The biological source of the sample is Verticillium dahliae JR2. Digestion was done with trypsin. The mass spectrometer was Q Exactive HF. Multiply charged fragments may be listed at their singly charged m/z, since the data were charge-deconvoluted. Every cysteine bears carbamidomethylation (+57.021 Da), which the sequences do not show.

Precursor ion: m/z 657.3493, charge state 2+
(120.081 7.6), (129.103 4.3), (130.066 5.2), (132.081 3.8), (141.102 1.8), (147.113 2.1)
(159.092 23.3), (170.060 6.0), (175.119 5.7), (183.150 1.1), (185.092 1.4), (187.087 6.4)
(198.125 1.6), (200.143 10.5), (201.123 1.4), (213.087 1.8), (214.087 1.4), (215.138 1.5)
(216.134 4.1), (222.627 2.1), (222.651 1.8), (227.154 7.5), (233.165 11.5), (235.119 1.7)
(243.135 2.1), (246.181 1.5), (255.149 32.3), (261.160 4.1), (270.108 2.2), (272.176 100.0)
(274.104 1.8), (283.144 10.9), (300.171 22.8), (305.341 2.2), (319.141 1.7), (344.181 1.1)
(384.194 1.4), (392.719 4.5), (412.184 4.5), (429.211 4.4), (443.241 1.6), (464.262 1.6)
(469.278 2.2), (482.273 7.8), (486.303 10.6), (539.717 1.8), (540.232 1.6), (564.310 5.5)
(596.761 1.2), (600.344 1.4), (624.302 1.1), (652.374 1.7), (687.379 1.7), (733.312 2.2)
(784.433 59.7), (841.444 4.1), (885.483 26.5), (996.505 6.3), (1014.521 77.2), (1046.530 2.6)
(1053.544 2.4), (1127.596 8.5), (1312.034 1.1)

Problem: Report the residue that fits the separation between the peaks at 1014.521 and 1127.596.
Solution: A difference of 113.075 is observed; it matches leucine or isoleucine (L/I), residue mass 113.084.

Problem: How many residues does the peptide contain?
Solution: The peptide has 11 residues.

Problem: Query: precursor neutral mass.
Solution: Computed: 1312.684 Da. Method: (m/z − 1.00728) × 2.

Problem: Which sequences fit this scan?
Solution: WIETPSNPTLR, strong

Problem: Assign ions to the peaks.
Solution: y1 +R at 175.119; y4 +PTL at 486.303; y5 +N at 600.344; y6 +S at 687.379; y7 +P at 784.433; y7++ at 392.719; y8 +T at 885.483; y8++ at 443.241; y9 +E at 1014.521; y10 +I at 1127.596; y10++ at 564.310; b2 +WI at 300.171; b3 +E at 429.211; y4-NH3 at 469.278; y9-H2O at 996.505; a2 at 272.176; internal PS at 185.092; internal TL at 215.138; internal IE at 243.135; internal IET at 344.181; Imm-W at 159.092

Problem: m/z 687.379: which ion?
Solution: The signal at m/z 687.379 corresponds to y6, namely the last 6 residues (SNPTLR), charge 1+.

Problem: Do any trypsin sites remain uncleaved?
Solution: None.